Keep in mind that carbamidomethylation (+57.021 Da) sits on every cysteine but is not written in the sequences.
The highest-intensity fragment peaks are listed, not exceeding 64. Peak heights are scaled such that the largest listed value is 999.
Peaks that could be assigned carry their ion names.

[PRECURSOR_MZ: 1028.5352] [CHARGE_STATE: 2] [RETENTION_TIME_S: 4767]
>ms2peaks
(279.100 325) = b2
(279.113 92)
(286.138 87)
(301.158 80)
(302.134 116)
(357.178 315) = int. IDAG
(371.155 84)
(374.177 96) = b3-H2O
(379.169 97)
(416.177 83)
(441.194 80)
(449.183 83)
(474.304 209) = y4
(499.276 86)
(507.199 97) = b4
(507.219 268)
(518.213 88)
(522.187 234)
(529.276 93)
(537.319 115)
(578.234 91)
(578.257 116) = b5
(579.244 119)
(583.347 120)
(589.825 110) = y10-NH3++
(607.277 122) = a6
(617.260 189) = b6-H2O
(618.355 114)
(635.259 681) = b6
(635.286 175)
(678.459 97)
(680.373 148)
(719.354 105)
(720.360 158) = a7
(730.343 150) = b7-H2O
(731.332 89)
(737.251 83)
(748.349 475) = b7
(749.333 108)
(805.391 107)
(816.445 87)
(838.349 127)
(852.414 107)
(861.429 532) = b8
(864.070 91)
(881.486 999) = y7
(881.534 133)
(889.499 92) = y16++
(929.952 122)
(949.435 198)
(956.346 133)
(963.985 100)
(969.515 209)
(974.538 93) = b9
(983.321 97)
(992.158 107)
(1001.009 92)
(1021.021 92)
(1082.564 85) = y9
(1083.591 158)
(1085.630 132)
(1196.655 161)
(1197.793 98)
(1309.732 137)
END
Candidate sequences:
  DYIDAGLLLNSPYFSVLR	very strong
Share of listed intensity explained: 47%; Residues whose order the peaks leave open: D1-Y2, I3-D4, N10-S11, P12-F14, S15-R18

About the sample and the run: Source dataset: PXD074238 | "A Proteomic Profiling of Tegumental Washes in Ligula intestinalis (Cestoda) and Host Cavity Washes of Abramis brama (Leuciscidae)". Sample details: extract: PBS wash with protease inhibitors. The proteins were cleaved with trypsin. For these measurements the instrument was timsTOF Pro.